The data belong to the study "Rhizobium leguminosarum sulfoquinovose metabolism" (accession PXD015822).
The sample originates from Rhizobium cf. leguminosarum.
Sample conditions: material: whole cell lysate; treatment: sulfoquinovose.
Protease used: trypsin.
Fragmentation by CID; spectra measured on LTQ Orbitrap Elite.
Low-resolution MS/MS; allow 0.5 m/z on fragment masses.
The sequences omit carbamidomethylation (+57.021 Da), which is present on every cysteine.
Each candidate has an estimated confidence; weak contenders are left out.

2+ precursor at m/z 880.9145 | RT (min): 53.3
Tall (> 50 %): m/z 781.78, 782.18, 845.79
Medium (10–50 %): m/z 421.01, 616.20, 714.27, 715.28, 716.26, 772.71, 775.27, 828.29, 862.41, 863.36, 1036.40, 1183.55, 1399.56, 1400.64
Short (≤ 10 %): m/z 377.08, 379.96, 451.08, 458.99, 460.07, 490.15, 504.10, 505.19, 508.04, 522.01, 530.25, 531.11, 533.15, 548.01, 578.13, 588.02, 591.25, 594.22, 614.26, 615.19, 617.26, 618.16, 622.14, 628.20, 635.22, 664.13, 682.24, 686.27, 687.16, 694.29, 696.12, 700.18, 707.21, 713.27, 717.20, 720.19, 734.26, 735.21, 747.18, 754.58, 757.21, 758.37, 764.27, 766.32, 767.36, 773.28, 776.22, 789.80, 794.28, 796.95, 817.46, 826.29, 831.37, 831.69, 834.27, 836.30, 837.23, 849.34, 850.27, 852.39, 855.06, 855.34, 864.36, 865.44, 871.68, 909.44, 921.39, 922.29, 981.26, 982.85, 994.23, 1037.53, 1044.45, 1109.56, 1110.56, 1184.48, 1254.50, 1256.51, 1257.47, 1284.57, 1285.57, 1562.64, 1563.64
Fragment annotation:
y3 +ETK 377.08
y4 +L 490.15
y5 +T 591.25
y6 +E 720.19
y7 +N 834.27
y8 +S 921.39
y9 +D 1036.40
y10 +F 1183.55
y11 +T 1284.57
y12 +D 1399.56
y13 +Y 1562.64
y13++ 781.78
b5 578.13
y13-H2O++ 772.71
b6-H2O 707.21
b8-H2O 909.44
b11-NH3 1254.50
y8 13C 922.29
y9 13C 1037.53
y10 13C 1184.48
y11 13C 1285.57
y12 13C 1400.64
y13 13C 1563.64
Sequence: VVYDTFDSNETLETK
Assignment confidence: 99%
Calculated mass: 1759.8152 Da; Explained intensity: 28%; Bond coverage: 11 of 14